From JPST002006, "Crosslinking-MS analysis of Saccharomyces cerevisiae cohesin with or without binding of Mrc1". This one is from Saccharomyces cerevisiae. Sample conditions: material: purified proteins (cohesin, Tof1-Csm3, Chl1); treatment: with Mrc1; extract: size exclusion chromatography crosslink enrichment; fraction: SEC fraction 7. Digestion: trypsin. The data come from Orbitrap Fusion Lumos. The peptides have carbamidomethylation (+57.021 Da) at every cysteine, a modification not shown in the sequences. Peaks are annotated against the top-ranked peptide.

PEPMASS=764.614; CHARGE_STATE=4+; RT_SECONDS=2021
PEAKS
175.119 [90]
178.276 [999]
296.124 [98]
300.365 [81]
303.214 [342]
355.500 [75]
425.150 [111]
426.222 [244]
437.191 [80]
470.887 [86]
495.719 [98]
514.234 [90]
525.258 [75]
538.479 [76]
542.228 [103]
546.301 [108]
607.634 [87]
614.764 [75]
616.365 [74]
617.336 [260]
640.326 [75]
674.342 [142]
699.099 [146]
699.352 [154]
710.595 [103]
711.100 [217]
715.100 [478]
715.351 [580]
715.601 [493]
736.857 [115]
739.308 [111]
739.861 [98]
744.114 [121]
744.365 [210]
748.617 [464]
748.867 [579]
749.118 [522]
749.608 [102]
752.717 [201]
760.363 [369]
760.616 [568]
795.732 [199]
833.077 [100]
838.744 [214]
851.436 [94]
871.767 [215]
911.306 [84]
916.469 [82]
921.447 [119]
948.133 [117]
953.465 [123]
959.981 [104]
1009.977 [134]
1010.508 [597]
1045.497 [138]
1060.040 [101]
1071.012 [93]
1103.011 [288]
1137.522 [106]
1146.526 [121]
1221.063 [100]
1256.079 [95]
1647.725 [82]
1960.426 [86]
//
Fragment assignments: 175.119 is y1, 296.124 is b3, 303.214 is y2, 425.150 is b4-H2O, 426.222 is y7²⁺, 514.234 is a5, 542.228 is b5, 546.301 is y4, 617.336 is y5, 640.326 is y17³⁺, 715.100 is y25⁴⁺, 715.351 is y25⁴⁺+i, 715.601 is y25⁴⁺+2i, 736.857 is y26⁴⁺, 739.308 is internal PM(+15.99)VEEH, 748.617 is precursor-CH4SO⁴⁺, 748.867 is precursor-CH4SO⁴⁺+i, 749.118 is precursor-CH4SO⁴⁺+2i, 752.717 is y20³⁺, 760.363 is precursor-NH3⁴⁺, 760.616 is precursor-NH3⁴⁺+i, 795.732 is y21³⁺, 838.744 is y22³⁺, 851.436 is y7, 871.767 is y23³⁺, 916.469 is y16²⁺, 959.981 is y17²⁺, 1009.977 is b18²⁺, 1010.508 is y18²⁺, 1045.497 is b19²⁺, 1060.040 is y19²⁺, 1103.011 is b20²⁺, 1137.522 is b21-H2O²⁺, 1146.526 is b21²⁺
ID: (-17.03)-QSPM(+15.99)VEEHVTSAEERPIVADSFAQDKR [very high]
Elemental formula: C129H203N37O47S; Explained intensity: 67%; Bonds covered: 19 of 26; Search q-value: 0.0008; From protein: Chromosome segregation in meiosis protein 3 (CSM3, Q04659); Taxon: Saccharomyces cerevisiae; Precursor neutral mass: 3054.427 Da